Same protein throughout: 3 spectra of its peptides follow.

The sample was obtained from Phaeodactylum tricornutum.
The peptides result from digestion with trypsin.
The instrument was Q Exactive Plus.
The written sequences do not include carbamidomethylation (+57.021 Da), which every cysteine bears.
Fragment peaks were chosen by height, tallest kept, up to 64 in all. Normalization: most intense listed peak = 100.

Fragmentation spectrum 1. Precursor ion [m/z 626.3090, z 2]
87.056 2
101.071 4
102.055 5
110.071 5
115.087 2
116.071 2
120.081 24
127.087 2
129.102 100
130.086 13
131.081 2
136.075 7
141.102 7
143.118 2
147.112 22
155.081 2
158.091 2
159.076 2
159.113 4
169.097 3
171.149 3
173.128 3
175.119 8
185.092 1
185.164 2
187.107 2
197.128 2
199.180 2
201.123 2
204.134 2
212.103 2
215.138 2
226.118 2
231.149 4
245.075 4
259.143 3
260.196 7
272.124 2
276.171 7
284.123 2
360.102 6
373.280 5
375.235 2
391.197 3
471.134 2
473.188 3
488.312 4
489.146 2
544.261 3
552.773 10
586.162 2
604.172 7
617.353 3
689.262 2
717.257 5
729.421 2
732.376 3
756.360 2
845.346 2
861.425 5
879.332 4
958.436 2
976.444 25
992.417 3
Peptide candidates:
1. FKDEDEDLIK, probability 99%
Peak labels:
| m/z | ion |
|---|---|
| 102.055 | immonium E |
| 120.081 | immonium F |
| 129.102 | y1-H2O |
| 130.086 | y1-NH3 |
| 147.112 | y1 |
| 259.143 | b2-NH3 |
| 260.196 | y2 |
| 276.171 | b2 |
| 360.102 | internal-DED |
| 373.280 | y3 |
| 391.197 | b3 |
| 473.188 | internal-DEDL |
| 488.312 | y4 |
| 489.146 | internal-DEDE |
| 552.773 | y9²⁺ |
| 617.353 | y5 |
| 732.376 | y6 |
| 861.425 | y7 |
| 879.332 | b7 |
| 958.436 | y8-H2O |
| 976.444 | y8 |
| 992.417 | b8 |

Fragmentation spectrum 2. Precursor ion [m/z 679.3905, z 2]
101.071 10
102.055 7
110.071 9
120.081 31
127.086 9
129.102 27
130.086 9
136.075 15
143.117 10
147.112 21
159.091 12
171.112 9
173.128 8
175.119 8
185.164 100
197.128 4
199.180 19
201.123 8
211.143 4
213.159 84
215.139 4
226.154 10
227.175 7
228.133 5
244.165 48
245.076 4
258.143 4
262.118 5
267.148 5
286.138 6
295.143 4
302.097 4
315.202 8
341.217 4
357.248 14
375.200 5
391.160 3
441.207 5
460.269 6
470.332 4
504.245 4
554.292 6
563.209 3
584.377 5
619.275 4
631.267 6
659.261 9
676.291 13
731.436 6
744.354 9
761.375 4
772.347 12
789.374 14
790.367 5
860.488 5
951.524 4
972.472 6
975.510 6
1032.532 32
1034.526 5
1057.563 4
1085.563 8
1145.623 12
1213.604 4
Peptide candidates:
1. VLIGDEFNLLPK, probability 99%
Peak labels:
| m/z | ion |
|---|---|
| 102.055 | immonium E |
| 120.081 | immonium F |
| 129.102 | y1-H2O |
| 130.086 | y1-NH3 |
| 143.117 | internal-IG-CO |
| 147.112 | y1 |
| 171.112 | internal-IG |
| 185.164 | a2 |
| 199.180 | internal-LI-CO |
| 211.143 | internal-LP |
| 213.159 | b2 |
| 226.154 | y2-H2O |
| 227.175 | internal-LI |
| 228.133 | internal-NL |
| 244.165 | y2 |
| 245.076 | internal-DE |
| 262.118 | internal-FN |
| 286.138 | internal-IGD |
| 302.097 | internal-GDE |
| 341.217 | internal-NLL |
| 357.248 | y3 |
| 375.200 | internal-FNL |
| 391.160 | internal-EFN |
| 470.332 | y4 |
| 504.245 | internal-EFNL |
| 584.377 | y5 |
| 731.436 | y6 |
| 860.488 | y7 |
| 975.510 | y8 |
| 1032.532 | y9 |
| 1145.623 | y10 |

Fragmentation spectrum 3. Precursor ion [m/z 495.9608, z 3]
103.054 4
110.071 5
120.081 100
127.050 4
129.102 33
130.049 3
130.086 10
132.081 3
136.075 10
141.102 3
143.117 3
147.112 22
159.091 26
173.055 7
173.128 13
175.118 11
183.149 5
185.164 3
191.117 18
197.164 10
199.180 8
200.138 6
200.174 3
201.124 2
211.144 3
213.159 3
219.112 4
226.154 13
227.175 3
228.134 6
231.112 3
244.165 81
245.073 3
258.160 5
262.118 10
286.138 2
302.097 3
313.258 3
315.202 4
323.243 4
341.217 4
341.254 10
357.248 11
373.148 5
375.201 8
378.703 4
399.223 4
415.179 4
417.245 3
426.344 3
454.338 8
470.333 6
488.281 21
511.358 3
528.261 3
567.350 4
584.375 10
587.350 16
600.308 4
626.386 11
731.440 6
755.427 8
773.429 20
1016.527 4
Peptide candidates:
1. KVLIGDEFNLLPK, probability 99%
Peak labels:
| m/z | ion |
|---|---|
| 120.081 | immonium F |
| 129.102 | y1-H2O |
| 130.086 | y1-NH3 |
| 147.112 | y1 |
| 173.055 | internal-GD |
| 185.164 | internal-VL-CO |
| 199.180 | internal-LI-CO |
| 200.138 | internal-NL-CO |
| 200.174 | a2 |
| 211.144 | b2-NH3 |
| 213.159 | internal-VL |
| 226.154 | y2-H2O |
| 227.175 | internal-LI |
| 228.134 | internal-NL |
| 244.165 | y2 |
| 262.118 | internal-FN |
| 286.138 | internal-IGD |
| 302.097 | internal-GDE |
| 313.258 | a3 |
| 323.243 | b3-H2O |
| 341.217 | internal-NLL |
| 341.254 | b3 |
| 357.248 | y3 |
| 375.201 | internal-FNL |
| 399.223 | internal-LIGD |
| 415.179 | internal-IGDE |
| 426.344 | a4 |
| 454.338 | b4 |
| 470.333 | y4 |
| 511.358 | b5 |
| 567.350 | y5-NH3 |
| 584.375 | y5 |
| 626.386 | b6 |
| 731.440 | y6 |
| 755.427 | b7 |

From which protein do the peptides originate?
Heat shock protein 90 (PTTT1_LOCUS36965, A0A8J9SS28).

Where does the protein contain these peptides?
KVLIGDEFNLLPK (363-375), VLIGDEFNLLPK (364-375), FKDEDEDLIK (569-578).

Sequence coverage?
They account for 23 of the protein's 716 residues (3%).